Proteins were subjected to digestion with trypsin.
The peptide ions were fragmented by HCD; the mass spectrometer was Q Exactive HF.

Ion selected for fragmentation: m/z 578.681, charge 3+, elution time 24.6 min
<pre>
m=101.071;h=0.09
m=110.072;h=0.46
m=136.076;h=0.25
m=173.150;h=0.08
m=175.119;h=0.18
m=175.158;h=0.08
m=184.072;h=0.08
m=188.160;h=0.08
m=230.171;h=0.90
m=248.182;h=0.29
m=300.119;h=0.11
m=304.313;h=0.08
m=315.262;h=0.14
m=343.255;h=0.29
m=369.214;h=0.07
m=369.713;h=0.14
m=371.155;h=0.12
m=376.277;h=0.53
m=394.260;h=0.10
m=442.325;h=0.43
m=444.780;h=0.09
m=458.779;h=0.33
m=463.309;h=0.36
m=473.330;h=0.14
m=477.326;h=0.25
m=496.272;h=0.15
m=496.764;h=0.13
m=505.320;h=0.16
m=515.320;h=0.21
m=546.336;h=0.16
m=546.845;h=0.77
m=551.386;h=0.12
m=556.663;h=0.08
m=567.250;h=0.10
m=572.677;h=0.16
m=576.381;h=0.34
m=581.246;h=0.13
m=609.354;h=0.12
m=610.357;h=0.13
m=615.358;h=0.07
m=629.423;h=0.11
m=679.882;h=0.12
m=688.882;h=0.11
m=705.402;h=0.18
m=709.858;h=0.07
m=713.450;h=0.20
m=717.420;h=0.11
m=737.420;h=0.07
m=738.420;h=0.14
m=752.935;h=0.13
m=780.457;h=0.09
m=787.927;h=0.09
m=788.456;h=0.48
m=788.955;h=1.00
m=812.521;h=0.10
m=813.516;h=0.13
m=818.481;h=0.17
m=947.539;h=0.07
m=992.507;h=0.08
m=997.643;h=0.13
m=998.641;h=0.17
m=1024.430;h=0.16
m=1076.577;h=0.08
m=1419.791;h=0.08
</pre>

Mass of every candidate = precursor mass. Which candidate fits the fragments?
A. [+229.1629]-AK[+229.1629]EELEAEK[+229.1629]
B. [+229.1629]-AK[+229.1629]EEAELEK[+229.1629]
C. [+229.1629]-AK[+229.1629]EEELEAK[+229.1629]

[+229.1629]-AK[+229.1629]EELEAEK[+229.1629], labeled A. Totals of matched b and y ions: 12 for A, 10 for B and 8 for C.

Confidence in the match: confident, 99%
Peaks accounted for:
cleaved tag	230.171
y1	376.277
b3^2+	394.260
b4^2+	458.779
y2	505.320
b5^2+	515.320
precursor-H2O^3+	572.677
b7^2+	615.358
b8^2+	679.882
y4	705.402
y8^2+	717.420
y5	818.481
y6	947.539
y7	1076.577